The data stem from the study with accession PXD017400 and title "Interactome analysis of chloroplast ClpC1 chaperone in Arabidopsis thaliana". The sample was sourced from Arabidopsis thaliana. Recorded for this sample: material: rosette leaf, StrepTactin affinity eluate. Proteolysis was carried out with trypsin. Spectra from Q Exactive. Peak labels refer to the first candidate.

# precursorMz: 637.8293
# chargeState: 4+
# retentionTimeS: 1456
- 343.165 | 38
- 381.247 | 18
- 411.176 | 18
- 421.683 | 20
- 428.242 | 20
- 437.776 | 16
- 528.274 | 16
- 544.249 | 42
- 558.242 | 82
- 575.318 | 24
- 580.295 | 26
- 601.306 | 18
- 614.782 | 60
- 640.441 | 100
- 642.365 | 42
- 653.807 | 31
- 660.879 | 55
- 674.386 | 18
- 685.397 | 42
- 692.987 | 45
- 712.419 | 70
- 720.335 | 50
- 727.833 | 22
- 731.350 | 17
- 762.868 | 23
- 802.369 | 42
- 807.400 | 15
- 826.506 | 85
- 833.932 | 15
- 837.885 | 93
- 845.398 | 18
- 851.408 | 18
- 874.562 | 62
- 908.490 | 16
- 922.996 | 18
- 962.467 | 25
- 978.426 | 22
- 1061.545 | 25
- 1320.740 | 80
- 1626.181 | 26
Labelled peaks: y(6) at 640.441 | y(8) +PH at 874.562 | y(8)++ at 437.776 | y(12) at 1320.740 | y(12)++ at 660.879 | b(3) +C(pam)VH at 411.176 | b(9) at 978.426 | b(10)++ +H at 558.242 | b(11)++ +L at 614.782 | b(14)++ +PDY at 802.369 | b(15)++ +A at 837.885 | b(19)+++ at 692.987
Putative peptide: C(pam)VHNNPQGGHLPDYAPHPAIVLK
Confidence: 35%